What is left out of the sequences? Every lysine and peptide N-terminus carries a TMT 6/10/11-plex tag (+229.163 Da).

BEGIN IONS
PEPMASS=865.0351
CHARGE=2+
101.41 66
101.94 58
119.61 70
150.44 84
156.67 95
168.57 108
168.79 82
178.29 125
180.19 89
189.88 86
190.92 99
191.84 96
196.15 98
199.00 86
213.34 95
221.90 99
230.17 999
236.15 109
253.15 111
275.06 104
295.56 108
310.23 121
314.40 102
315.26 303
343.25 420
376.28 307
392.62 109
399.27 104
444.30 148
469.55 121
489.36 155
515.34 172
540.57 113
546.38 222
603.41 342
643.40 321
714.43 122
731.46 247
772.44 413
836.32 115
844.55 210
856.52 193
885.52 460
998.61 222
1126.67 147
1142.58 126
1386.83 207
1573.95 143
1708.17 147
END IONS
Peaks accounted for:
  376.28 y(1) +K
  489.36 y(2) +L
  546.38 y(3) +G
  603.41 y(4) +G
  731.46 y(5) +Q
  844.55 y(6) +L
  1386.83 y(11)
  343.25 b(1) +I
  444.30 b(2) +T
  515.34 b(3) +A
  643.40 b(4) +Q
  772.44 b(5) +E
  885.52 b(6) +L
  998.61 b(7) +L
  1126.67 b(8) +Q
  714.43 y(5)-NH3
  315.26 a(1)
  856.52 precursor-NH3^2+
  230.17 tag ion
Potential peptides:
- ITAQELLQGGLK (prob. 0.99)
Calculated mass: 1728.0551 Da
Precursor error: +0.3 ppm
Matched intensity: 65%
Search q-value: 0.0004
Organism: Canis lupus

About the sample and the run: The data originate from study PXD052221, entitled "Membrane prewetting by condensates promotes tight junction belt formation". The origin of the sample is Canis lupus familiaris. Recorded for this sample: strain: MDCK-II. Proteolysis: trypsin. For these measurements the instrument was Orbitrap Fusion Lumos.